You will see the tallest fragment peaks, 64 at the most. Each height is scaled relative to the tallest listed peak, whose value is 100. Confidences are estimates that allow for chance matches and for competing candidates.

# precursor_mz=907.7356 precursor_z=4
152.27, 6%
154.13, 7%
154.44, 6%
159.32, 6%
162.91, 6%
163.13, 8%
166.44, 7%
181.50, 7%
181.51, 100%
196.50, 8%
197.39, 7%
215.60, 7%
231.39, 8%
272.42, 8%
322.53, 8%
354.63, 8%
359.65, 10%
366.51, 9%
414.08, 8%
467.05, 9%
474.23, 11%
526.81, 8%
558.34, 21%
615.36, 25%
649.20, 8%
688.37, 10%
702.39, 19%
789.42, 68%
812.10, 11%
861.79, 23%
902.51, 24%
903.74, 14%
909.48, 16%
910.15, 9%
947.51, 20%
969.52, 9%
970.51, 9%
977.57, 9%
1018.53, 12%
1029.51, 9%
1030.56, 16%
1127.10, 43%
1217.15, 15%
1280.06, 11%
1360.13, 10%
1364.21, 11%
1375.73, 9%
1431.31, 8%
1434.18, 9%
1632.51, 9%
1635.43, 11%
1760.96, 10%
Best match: LLILDNPHKFPVSFTVESTNPTFQISSGGGGVIR
Certainty: 0.60
Observed mass: 3626.913 Da
Fragment ions:
- y6, 558.34
- y7, 615.36
- y8, 702.39
- y9, 789.42
- y10, 902.51
- y11, 1030.56
- y14, 1375.73
- y14²⁺, 688.37
- b20²⁺, 1127.10
- b24³⁺, 909.48
- b22-H2O²⁺, 1217.15
- PTFQ internal, 474.23

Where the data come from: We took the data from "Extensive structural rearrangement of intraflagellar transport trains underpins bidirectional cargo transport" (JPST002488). Sample: Chlamydomonas reinhardtii. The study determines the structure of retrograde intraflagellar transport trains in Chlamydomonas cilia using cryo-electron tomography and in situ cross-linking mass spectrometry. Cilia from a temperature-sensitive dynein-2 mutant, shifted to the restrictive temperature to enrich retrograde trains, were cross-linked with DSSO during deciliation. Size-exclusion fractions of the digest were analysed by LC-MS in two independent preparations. The protein sample was treated with trypsin for digestion. Acquisition instrument: Orbitrap Eclipse.